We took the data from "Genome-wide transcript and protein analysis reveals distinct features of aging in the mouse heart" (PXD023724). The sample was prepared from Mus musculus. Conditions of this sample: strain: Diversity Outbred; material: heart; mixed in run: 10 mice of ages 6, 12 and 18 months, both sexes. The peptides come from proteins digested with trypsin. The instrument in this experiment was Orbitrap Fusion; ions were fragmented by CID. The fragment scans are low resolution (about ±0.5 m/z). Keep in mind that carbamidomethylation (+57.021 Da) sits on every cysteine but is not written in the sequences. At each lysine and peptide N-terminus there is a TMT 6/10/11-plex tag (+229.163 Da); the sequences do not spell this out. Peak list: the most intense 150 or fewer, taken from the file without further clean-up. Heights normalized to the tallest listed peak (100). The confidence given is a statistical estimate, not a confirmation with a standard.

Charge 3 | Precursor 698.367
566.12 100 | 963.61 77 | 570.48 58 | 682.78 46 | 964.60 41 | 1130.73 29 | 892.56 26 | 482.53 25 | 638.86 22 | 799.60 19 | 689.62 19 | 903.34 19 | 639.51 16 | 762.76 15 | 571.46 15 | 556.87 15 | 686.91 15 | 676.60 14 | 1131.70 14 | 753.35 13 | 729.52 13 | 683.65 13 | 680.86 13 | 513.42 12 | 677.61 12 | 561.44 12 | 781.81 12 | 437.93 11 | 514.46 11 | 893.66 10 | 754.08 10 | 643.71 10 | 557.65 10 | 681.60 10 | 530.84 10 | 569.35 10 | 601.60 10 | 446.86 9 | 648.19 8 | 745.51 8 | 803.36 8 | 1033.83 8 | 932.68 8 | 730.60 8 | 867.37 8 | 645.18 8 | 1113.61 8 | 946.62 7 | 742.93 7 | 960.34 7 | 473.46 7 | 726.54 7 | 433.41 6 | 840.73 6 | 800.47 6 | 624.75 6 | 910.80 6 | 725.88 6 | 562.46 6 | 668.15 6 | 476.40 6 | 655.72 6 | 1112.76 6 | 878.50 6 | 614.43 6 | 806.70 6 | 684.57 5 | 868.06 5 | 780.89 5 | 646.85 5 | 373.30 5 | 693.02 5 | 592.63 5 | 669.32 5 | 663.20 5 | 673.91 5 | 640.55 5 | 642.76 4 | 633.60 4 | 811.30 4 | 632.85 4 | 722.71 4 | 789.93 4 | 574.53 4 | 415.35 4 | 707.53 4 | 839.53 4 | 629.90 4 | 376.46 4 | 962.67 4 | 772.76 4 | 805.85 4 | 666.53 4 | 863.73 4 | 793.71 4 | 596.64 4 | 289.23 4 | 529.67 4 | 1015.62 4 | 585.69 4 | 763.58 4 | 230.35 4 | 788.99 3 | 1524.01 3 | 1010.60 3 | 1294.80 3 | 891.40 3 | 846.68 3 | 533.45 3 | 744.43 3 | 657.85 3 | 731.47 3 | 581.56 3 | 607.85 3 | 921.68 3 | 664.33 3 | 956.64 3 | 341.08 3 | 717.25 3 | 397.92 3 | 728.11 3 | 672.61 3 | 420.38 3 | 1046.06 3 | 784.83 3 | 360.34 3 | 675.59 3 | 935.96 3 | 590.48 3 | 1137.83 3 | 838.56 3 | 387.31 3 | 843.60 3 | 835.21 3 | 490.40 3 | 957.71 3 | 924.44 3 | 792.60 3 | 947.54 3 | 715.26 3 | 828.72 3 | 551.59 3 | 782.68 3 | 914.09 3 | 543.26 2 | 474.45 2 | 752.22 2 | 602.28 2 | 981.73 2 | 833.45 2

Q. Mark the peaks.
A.
ion	m/z
y2	289.23
y3	360.34
y4	473.46
y5	570.48
y7	799.60
y8	946.62
y10	1130.73
y10 2+	566.12
y11 2+	601.60
b4	676.60
b6	892.56
b6 2+	446.86
b7	963.61
b7 2+	482.53
b8 2+	530.84
b10	1294.80
b10 2+	648.19
b12 2+	762.76
b15 2+	903.34
y10-H2O 2+	556.87
b5-H2O	745.51
b10-H2O 2+	638.86
b11-H2O 2+	689.62
y4 13C	474.45
y5 13C	571.46
y7 13C	800.47
b6 13C	893.66
y8 13C	947.54
b7 13C	964.60
y10 13C	1131.70

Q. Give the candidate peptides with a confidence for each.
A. ALDFSEAPSFTQPLANR (99%)

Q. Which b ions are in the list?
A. b4, b6, b7, b8, b10, b12 and b15.

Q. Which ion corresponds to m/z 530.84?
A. You are looking at b8 2+ at m/z 530.84, which corresponds to the first 8 residues (ALDFSEAP), charge 2+.

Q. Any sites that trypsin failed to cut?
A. None.

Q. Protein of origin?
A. Myosin-binding protein C, cardiac-type (Mybpc3, O70468), residues 1170 to 1186.